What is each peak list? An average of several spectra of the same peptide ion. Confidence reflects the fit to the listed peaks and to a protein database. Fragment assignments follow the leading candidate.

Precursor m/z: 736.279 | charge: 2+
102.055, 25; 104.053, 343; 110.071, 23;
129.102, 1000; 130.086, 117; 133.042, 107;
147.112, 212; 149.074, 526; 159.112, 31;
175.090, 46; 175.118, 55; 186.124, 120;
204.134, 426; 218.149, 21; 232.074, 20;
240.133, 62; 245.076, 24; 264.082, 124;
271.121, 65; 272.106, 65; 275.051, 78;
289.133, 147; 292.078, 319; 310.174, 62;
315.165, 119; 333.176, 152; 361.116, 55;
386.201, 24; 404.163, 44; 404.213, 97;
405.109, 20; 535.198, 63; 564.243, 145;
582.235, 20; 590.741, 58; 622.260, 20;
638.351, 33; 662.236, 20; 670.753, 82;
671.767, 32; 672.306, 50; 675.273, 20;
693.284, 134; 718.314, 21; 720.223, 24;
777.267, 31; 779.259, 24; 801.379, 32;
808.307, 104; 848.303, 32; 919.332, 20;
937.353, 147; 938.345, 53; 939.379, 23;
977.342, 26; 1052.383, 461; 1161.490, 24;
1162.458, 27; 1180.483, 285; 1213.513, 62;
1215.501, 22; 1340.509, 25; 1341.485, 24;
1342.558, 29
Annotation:
m/z 102.055: imm(E)
m/z 104.053: imm(M)
m/z 129.102: y1-H2O
m/z 130.086: y1-NH3
m/z 133.042: imm(C(cam))
m/z 147.112: y1
m/z 186.124: y2-H2O
m/z 204.134: y2
m/z 232.074: C[+57.0215]A internal
m/z 245.076: DE internal
m/z 264.082: a2
m/z 289.133: C[+57.0215]K internal
m/z 292.078: b2
m/z 315.165: y3-H2O
m/z 333.176: y3
m/z 361.116: EC[+57.0215]A internal
m/z 386.201: y4-H2O
m/z 404.163: C[+57.0215]KD internal
m/z 404.213: y4
m/z 405.109: DEC[+57.0215] internal
m/z 535.198: b4
m/z 564.243: y5
m/z 590.741: y10++
m/z 662.236: y11-NH3++
m/z 670.753: y11++
m/z 675.273: y6-H2O
m/z 693.284: y6
m/z 808.307: y7
m/z 937.353: y8
m/z 938.345: y8 isotope
m/z 1052.383: y9
m/z 1162.458: y10-H2O
m/z 1180.483: y10
m/z 1340.509: y11
Proposed peptides:
1. MC[+57.0215]KDEDEC[+57.0215]AEGK | 0.99
Formula: C55H90N16O25S3 | Calculated mass: 1470.5425 Da | Explained intensity: 76% | Backbone bonds with an ion: 11 of 11 | Organism: Mus musculus | Order not fixed by the main ion series: none

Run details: Material from Mus musculus was analysed. Fragmentation mode: HCD.